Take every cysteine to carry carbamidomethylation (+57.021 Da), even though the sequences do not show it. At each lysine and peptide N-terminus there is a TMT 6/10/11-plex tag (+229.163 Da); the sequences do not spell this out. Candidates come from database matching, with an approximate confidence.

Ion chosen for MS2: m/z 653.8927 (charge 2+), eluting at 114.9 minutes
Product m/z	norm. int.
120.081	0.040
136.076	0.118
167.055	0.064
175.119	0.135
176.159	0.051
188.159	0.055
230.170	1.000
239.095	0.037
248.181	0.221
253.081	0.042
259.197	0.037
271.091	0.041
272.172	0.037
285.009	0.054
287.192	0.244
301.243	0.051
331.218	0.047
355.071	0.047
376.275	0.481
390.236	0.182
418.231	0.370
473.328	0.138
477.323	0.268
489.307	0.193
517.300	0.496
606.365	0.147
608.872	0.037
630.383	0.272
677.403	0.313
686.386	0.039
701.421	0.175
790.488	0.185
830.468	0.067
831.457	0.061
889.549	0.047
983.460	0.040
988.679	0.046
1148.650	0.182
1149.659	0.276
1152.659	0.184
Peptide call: GMVIAETK
Assignment confidence: 0.99
PTMs: only the fixed ones; Elemental formula: C52[13C]8H105N11[15N]2O16S; Monoisotopic mass: 1305.7732 Da; Bonds covered: 7 of 7; Protein's organism: Homo sapiens; Observed mass: 1305.771 Da; Stretches of unproven order: none
Ions assigned:
| m/z | ion |
|---|---|
| 376.275 | y1 |
| 477.323 | y2 |
| 606.365 | y3 |
| 677.403 | y4 |
| 790.488 | y5 |
| 889.549 | y6 |
| 287.192 | b1 |
| 418.231 | b2 |
| 517.300 | b3 |
| 630.383 | b4 |
| 701.421 | b5 |
| 830.468 | b6 |
| 259.197 | a1 |
| 390.236 | a2 |
| 489.307 | a3 |
| 230.170 | cleaved tag |

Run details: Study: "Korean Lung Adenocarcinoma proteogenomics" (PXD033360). The sample derives from Homo sapiens. Recorded for this sample: material: lung tissue; clinical group: never-smoker lung adenocarcinoma without EGFR or ALK alteration; extract: tryptic peptides, high-pH reversed-phase fraction, global proteome; fraction: 6. Peptides were generated by digestion with trypsin. For these measurements the instrument was Q Exactive and fragmentation was done by HCD.